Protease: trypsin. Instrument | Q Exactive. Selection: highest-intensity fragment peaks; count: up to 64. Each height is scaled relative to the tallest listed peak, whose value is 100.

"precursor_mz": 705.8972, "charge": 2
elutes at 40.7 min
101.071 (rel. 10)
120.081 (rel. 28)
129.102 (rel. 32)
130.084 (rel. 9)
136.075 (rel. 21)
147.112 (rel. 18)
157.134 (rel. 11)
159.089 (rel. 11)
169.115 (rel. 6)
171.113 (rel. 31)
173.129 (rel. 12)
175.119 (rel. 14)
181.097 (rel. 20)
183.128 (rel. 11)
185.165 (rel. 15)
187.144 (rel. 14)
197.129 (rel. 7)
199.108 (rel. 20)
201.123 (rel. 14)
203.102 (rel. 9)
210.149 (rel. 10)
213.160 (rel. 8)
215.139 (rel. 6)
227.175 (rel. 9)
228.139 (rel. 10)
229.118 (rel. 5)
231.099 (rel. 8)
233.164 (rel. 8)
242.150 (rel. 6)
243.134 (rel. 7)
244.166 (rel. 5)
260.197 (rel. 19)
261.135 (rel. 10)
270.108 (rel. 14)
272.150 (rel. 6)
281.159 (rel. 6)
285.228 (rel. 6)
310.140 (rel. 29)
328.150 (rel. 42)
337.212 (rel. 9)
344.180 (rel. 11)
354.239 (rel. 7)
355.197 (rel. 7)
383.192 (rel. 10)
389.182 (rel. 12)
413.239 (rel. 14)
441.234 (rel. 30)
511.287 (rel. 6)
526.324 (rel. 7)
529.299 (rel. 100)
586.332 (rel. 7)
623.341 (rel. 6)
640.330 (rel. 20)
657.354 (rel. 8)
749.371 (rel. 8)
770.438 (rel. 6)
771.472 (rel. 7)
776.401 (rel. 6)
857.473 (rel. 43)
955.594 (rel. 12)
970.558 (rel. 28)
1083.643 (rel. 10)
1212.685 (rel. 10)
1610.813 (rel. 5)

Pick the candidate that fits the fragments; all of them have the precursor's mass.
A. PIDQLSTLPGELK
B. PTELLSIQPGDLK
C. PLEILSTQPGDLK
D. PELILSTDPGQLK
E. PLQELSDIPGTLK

B fits best. b and y ions matched in the spectrum: 2 for A, 12 for B, 4 for C, 3 for D and 2 for E.

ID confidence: 99%
Ions assigned:
- Q immonium, 101.071
- y(1)-18, 129.102
- y(1)-17, 130.084
- y(1), 147.112
- a(2), 171.113
- int. LS-28, 173.129
- b(2)-18, 181.097
- b(2), 199.108
- int. LS, 201.123
- int. TE-28, 203.102
- int. EL-28, 215.139
- int. LL, 227.175
- int. DL, 229.118
- int. TE, 231.099
- int. IQ, 242.150
- int. EL, 243.134
- y(2), 260.197
- int. PGD, 270.108
- b(3)-18, 310.140
- b(3), 328.150
- int. TEL, 344.180
- int. PGDL, 383.192
- a(4), 413.239
- b(4), 441.234
- y(5)-18, 511.287
- y(5), 529.299
- b(6)-18, 623.341
- y(6)-17, 640.330
- y(6), 657.354
- y(7), 770.438
- y(8), 857.473
- y(9), 970.558
- y(10), 1083.643
- y(11), 1212.685